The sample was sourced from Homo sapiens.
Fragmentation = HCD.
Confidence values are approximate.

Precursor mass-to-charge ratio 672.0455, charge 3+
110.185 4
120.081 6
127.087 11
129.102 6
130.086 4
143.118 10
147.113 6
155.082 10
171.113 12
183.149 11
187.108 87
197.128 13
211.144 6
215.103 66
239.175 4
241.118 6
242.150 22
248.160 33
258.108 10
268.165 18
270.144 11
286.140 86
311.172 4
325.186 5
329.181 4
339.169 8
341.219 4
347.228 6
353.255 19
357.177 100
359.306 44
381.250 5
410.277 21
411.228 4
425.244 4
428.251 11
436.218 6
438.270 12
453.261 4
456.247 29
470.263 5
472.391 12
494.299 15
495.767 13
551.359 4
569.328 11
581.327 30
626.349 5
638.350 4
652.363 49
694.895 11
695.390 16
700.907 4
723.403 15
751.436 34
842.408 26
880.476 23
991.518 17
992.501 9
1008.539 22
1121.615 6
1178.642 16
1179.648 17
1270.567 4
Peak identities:
- y1, 147.113
- y2, 248.160
- y3, 347.228
- y4, 494.299
- y5, 581.327
- y6, 652.363
- y7, 751.436
- y8, 880.476
- y9, 1008.539
- y10, 1121.615
- y11, 1178.642
- y13^2+, 694.895
- b2, 215.103
- b3, 286.140
- b4, 357.177
- b5, 456.247
- b6, 569.328
- b7, 626.349
- b8, 723.403
- y1-18, 129.102
- y1-17, 130.086
- y9-17, 991.518
- y9-18^2+, 495.767
- b4-18, 339.169
- a2, 187.108
- a4, 329.181
- a5, 428.251
- int GP-28, 127.087
- int VA-28, 143.118
- int GP, 155.082
- int VA, 171.113
- int PL-28, 183.149
- int PL, 211.144
- int LQ, 242.150
- int QE, 258.108
- int LGP, 268.165
- int GPLG, 325.186
- int VAAV, 341.219
- int LGPL, 381.250
- int LQEV, 470.263
- int PLGLQE, 638.350
- imm F, 120.081
- y11 M+1, 1179.648
Peptide: DVAAVLGPLGLQEVASFVTK
Assignment confidence: 0.99
Share of listed intensity explained: 79% | Backbone bonds with an ion: 18 of 19 | Protein's organism: Homo sapiens | Neutral mass: 2013.115 Da | Order not fixed by the main ion series: D1-V2